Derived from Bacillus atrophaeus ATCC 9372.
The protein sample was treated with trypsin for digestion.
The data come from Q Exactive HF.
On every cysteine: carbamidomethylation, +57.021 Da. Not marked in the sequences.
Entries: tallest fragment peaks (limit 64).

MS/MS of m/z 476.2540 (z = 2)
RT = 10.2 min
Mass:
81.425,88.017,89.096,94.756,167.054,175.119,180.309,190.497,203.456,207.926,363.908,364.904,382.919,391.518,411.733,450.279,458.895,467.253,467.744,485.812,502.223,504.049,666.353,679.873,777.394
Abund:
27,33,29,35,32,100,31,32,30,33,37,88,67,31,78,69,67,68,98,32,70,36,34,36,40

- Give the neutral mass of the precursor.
  Multiplying (m/z − 1.00728) by 2 gives a neutral mass of 950.493 Da.

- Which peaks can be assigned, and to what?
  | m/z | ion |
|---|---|
| 175.119 | y1 |
| 450.279 | y3 |
| 666.353 | y5 |
| 411.733 | y6++ |
| 502.223 | b4 |
| 777.394 | b6 |
| 467.253 | prec-H2O++ |
| 467.744 | prec-NH3++ |

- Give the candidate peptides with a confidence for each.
  1) ERTDFKR | confident, 98%

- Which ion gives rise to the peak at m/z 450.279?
  The ion observed at m/z 450.279 is y3. It represents the last 3 residues (FKR), charge 1+.

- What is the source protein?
  Large ribosomal subunit protein bL25 (rplY, A0ABM5M3G2), residues 8 to 14.